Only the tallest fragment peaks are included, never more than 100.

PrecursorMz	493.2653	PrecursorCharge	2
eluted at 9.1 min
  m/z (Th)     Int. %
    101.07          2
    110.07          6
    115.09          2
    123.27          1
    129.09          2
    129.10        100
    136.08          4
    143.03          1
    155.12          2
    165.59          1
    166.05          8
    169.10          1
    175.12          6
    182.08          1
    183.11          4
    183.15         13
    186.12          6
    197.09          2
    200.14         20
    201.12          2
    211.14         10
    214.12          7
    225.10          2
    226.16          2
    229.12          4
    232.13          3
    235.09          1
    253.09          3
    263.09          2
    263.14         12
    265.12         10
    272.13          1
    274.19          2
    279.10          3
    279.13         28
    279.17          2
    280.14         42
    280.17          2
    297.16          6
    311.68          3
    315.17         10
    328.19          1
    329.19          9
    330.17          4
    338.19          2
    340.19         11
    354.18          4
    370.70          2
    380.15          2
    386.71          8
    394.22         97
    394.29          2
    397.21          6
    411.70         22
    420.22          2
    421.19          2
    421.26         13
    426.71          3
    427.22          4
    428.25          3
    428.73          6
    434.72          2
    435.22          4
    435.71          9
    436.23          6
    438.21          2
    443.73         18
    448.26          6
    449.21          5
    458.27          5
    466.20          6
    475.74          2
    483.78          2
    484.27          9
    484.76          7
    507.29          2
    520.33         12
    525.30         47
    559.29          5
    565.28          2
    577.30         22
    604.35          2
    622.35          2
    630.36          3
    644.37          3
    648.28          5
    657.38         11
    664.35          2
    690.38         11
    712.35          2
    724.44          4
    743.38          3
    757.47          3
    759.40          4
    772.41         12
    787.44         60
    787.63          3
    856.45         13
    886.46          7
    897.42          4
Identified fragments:
175.12,y1 +R
274.19,y2 +V
421.26,y3 +F
520.33,y4 +V
657.38,y5 +H
329.19,y5 2+
772.41,y6 +D
386.71,y6 2+
886.46,y7 +N
443.73,y7 2+
214.12,b2 +VN
466.20,b4 +DH
565.28,b5 +V
712.35,b6 +F
434.72,y7-H2O 2+
435.22,y7-NH3 2+
197.09,b2-NH3
397.21,b7-H2O 2+
186.12,a2
438.21,a4
110.07,immonium H
Assignment: VNDHVFVR
Probability: 0.99
Calculated monoisotopic mass: 984.5141 Da | Error: +2.0 ppm | Explained intensity: 17% | Bond coverage: 7 of 7 | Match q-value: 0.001 | Cleavage: one end was not made by the enzyme

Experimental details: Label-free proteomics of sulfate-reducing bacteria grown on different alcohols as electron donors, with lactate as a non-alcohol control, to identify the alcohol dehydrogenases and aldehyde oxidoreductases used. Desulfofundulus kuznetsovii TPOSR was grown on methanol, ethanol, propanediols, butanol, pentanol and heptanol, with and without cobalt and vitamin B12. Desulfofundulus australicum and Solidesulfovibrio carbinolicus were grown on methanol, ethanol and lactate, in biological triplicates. Sample conditions: organism: Desulfofundulus kuznetsovii; strain: TPOSR; material: cells; genotype: wild type; treatment: electron donor: lactate (control); dose: 20 mM; time: mid-exponential phase; setting: 55 °C. Protease used: trypsin. These are HCD spectra acquired on Orbitrap Exploris 480.